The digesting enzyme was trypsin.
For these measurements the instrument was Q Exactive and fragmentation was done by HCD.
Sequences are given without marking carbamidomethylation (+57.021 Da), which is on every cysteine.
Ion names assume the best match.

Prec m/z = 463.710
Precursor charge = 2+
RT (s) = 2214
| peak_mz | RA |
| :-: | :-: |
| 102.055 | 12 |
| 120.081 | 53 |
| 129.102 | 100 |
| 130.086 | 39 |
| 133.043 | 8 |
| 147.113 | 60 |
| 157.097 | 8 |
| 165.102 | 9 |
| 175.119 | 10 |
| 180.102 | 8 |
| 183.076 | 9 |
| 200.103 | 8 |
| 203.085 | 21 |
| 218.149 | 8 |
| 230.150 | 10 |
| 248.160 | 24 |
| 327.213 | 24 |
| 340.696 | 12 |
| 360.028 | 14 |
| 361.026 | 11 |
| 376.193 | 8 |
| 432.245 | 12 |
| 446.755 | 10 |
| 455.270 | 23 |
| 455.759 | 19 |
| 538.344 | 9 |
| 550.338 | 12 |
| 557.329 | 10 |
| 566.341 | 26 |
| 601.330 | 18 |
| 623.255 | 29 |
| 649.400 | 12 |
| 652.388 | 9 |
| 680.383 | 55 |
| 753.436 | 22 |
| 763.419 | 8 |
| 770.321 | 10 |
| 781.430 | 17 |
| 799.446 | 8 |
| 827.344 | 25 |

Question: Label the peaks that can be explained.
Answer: y1 175.119, y4 376.193, y6 623.255, y7 770.321, y8 827.344, b2 157.097, a2 129.102, imm(F) 120.081, imm(C(cam)) 133.043

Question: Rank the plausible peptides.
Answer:
1. VGFCSGSGR 0.99

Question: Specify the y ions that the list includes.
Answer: y1, y4, y6, y7 and y8.

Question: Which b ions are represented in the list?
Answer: b2.

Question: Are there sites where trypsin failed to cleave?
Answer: Missed sites: 0.

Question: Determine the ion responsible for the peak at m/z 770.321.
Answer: m/z 770.321 is y7: the last 7 residues (FCSGSGR), charge 1+.